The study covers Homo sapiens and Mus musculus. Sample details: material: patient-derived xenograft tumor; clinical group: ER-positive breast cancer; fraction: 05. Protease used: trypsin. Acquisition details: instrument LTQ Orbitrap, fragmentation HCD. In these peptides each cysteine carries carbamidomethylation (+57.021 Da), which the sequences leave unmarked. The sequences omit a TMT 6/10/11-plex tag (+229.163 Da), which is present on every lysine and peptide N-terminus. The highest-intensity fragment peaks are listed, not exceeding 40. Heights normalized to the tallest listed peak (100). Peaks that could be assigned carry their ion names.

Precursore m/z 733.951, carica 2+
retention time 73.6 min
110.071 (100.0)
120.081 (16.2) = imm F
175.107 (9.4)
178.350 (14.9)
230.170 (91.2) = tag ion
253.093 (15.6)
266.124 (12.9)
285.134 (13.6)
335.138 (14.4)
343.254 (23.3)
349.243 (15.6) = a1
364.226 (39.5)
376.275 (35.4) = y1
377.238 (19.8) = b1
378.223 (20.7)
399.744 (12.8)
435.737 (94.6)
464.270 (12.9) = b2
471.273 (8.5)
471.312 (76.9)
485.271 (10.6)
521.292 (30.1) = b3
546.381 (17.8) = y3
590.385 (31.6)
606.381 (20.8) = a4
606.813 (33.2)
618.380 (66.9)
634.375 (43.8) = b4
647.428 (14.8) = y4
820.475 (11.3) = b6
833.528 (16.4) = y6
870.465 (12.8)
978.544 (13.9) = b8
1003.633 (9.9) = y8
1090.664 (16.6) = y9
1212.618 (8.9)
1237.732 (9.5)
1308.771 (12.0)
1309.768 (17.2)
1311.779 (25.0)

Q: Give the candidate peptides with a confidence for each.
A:
1. FSGLVSTGLK [firm, 99%]

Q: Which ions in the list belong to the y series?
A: y1, y3, y4, y6, y8 and y9.

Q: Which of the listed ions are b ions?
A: b1, b2, b3, b4, b6 and b8.

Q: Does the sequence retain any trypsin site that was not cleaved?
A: Zero.